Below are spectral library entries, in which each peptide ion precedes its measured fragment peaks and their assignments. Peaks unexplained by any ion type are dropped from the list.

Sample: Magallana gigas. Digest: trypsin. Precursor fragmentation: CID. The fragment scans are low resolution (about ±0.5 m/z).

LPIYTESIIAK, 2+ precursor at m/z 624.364
mz:567.9 ab:1.000 "y10 2+"
mz:924.5 ab:0.757 "y8"
mz:761.5 ab:0.498 "y7"
mz:1037.6 ab:0.441 "y9"
mz:615.3 ab:0.392 "prec-H2O 2+"
mz:510.3 ab:0.168 "y9-H2O 2+"
mz:925.6 ab:0.131 "y8 13C"
mz:660.5 ab:0.099 "y6"
mz:559.1 ab:0.093 "y10-H2O 2+"
mz:531.3 ab:0.089 "y5"
mz:1038.7 ab:0.083 "y9 13C"
mz:211.2 ab:0.081 "b2"
mz:1134.8 ab:0.078 "y10"
mz:459.4 ab:0.072 "a4"
mz:487.3 ab:0.072 "b4"
mz:762.5 ab:0.061 "y7 13C"
mz:588.3 ab:0.051 "b5"
mz:324.2 ab:0.048 "b3"
mz:917.6 ab:0.045 "b8"
mz:570.3 ab:0.041 "b5-H2O"
mz:717.5 ab:0.040 "b6"
mz:331.4 ab:0.035 "y3"
mz:183.2 ab:0.033 "a2"
mz:1019.6 ab:0.031 "y9-H2O"
Conf.: very high, 99%

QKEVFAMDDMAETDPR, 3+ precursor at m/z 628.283
mz:806.4 ab:1.000 "b14 2+"
mz:272.2 ab:0.511 "y2"
mz:797.7 ab:0.448 "b14-H2O 2+ or b14-NH3 2+"
mz:617.3 ab:0.312 "y5"
mz:488.0 ab:0.298 "y4"
mz:688.4 ab:0.144 "y6"
mz:698.5 ab:0.143 "b12 2+"
mz:689.6 ab:0.078 "y6 13C"
mz:686.4 ab:0.048 "b6-NH3"
mz:1064.5 ab:0.042 "b9"
mz:387.4 ab:0.039 "y3"
Conf.: very high, 99%

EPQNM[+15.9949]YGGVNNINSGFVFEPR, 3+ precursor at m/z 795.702
mz:667.5 ab:1.000 "b12 2+"
mz:919.6 ab:0.917 "b17 2+"
mz:1057.7 ab:0.740 "b19 2+"
mz:1052.5 ab:0.596 "y9"
mz:992.9 ab:0.482 "b18 2+"
mz:548.4 ab:0.382 "y4"
mz:870.1 ab:0.381 "b16 2+"
mz:401.4 ab:0.377 "y3"
mz:647.5 ab:0.333 "y5"
mz:272.3 ab:0.313 "y2"
mz:910.7 ab:0.306 "b17-H2O 2+"
mz:658.5 ab:0.298 "b12-H2O 2+"
mz:767.8 ab:0.287 "b14 2+"
mz:938.6 ab:0.268 "y8"
mz:851.6 ab:0.237 "y7"
mz:974.6 ab:0.160 "b9-H2O"
Conf.: very high, 99%

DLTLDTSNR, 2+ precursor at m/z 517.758
mz:508.9 ab:1.000 "prec-H2O 2+"
mz:806.6 ab:0.341 "y7"
mz:592.4 ab:0.307 "y5"
mz:705.4 ab:0.199 "y6"
mz:477.3 ab:0.103 "y4"
mz:403.7 ab:0.092 "y7 2+"
mz:330.1 ab:0.085 "b3"
mz:425.3 ab:0.078 "b4-H2O"
mz:443.3 ab:0.074 "b4"
mz:229.1 ab:0.065 "b2"
mz:201.2 ab:0.064 "a2"
mz:376.4 ab:0.054 "y3"
mz:558.4 ab:0.039 "b5"
mz:312.3 ab:0.037 "b3-H2O"
mz:659.2 ab:0.036 "b6"
mz:175.2 ab:0.035 "y1"
Conf.: very high, 99%

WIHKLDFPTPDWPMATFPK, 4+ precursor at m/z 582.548
mz:769.1 ab:1.000 "b12 2+"
mz:396.4 ab:0.685 "y7 2+"
mz:676.0 ab:0.289 "b11 2+"
mz:791.4 ab:0.198 "y7"
mz:694.4 ab:0.156 "y6 or y12 2+"
mz:563.5 ab:0.155 "y5"
mz:513.1 ab:0.152 "b12 3+"
mz:545.4 ab:0.127 "y5-H2O or b13 3+"
mz:569.9 ab:0.081 "b9 2+"
mz:492.3 ab:0.054 "y4"
mz:792.5 ab:0.044 "y7 13C"
mz:391.4 ab:0.024 "y3"
mz:564.4 ab:0.022 "y5 13C"
Conf.: very high, 99%